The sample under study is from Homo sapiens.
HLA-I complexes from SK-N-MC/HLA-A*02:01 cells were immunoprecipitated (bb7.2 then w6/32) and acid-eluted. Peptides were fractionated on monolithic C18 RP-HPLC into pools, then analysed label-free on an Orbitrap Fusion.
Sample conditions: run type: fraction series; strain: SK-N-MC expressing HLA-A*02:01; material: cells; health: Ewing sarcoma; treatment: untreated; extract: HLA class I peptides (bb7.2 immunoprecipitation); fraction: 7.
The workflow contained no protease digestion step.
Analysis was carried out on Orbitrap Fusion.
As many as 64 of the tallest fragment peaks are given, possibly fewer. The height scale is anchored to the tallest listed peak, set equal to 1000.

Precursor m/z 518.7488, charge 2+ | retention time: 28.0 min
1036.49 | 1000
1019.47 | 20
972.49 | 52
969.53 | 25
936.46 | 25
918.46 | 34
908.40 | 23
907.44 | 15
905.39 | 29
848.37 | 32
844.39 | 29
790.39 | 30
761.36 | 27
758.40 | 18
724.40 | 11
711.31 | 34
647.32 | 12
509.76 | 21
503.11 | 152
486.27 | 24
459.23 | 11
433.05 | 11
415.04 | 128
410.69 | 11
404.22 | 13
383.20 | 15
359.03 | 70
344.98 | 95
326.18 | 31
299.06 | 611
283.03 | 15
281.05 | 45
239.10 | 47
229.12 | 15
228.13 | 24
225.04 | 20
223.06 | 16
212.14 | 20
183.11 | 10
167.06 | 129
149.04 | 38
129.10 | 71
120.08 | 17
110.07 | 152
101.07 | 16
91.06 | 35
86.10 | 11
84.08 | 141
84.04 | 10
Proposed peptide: KM[Oxidation]SNSFHGI (good)
Calculated monoisotopic mass: 1035.4808 Da
Bonds covered: 5 of 8
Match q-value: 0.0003
Species: Homo sapiens
Measured neutral mass: 1035.483 Da
Assigned peaks:
1036.49 | 1000 "precursor+"
1019.47 | 20 "none"
972.49 | 52 "none"
969.53 | 25 "none"
936.46 | 25 "none"
918.46 | 34 "none"
908.40 | 23 "y8+"
907.44 | 15 "none"
905.39 | 29 "b8+"
848.37 | 32 "b7+"
844.39 | 29 "y8-CH4SO+"
790.39 | 30 "none"
761.36 | 27 "y7+"
758.40 | 18 "none"
724.40 | 11 "none"
711.31 | 34 "b6+"
647.32 | 12 "b6-CH4SO+"
509.76 | 21 "none"
503.11 | 152 "none"
486.27 | 24 "none"
459.23 | 11 "none"
433.05 | 11 "none"
415.04 | 128 "none"
410.69 | 11 "none"
404.22 | 13 "none"
383.20 | 15 "none"
359.03 | 70 "none"
344.98 | 95 "none"
326.18 | 31 "y3+"
299.06 | 611 "none"
283.03 | 15 "none"
281.05 | 45 "none"
239.10 | 47 "none"
229.12 | 15 "none"
228.13 | 24 "none"
225.04 | 20 "none"
223.06 | 16 "none"
212.14 | 20 "b2-CH4SO+"
183.11 | 10 "none"
167.06 | 129 "none"
149.04 | 38 "none"
129.10 | 71 "none"
120.08 | 17 "imm(F)"
110.07 | 152 "imm(H)"
101.07 | 16 "none"
91.06 | 35 "none"
86.10 | 11 "imm(L/I)"
84.08 | 141 "imm(K-NH3)"
84.04 | 10 "none"